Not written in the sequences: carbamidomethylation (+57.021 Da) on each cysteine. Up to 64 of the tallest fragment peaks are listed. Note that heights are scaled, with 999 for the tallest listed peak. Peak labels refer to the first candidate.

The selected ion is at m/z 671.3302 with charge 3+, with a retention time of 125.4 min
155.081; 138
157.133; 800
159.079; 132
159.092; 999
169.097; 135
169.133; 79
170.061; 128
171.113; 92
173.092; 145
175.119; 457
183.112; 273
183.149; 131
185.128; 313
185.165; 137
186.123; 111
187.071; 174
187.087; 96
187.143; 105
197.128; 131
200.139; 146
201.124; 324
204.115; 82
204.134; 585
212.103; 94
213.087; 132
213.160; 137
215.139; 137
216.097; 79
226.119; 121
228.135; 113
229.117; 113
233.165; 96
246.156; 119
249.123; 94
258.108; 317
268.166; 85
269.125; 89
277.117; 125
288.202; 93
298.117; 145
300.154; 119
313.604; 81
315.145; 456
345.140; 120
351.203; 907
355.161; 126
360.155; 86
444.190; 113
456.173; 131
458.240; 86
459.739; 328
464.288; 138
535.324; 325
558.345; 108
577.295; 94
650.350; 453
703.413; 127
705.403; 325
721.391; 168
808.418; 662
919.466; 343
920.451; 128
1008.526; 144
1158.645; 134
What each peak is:
155.081,int TA-18
157.133,a2
159.092,imm(W)
173.092,int TA
185.128,b2
186.123,y2-18
187.071,int AD
204.134,y2
216.097,int QS
249.123,int EF-28
258.108,int QE
268.166,y5^2+
277.117,int EF
300.154,int DAL
315.145,int WQ
345.140,int SADA
351.203,y3
444.190,int WQE
459.739,y9-18^2+
464.288,y4
535.324,y5
650.350,y6
721.391,y7
808.418,y8
Candidate: AIWQEFETAQSADALFGK
Reliability: highly likely, 90%
Not ruled out: nothing close
Elemental formula: C92H134N22O29 | Error: +0.0 ppm | Intensity explained: 57% | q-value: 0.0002 | From protein: 5'-deoxynucleotidase (SPO2028, Q5LRU6) | Position in protein: 306-323 | Organism: Ruegeria pomeroyi

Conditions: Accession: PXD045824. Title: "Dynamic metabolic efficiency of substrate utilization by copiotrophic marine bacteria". The study's record names Alteromonas macleodii and Ruegeria pomeroyi DSS-3. Sample details: strain: DSS-3; material: cells; medium: acetate. The protein sample was treated with trypsin for digestion. Mass spectrometer used: Orbitrap Fusion.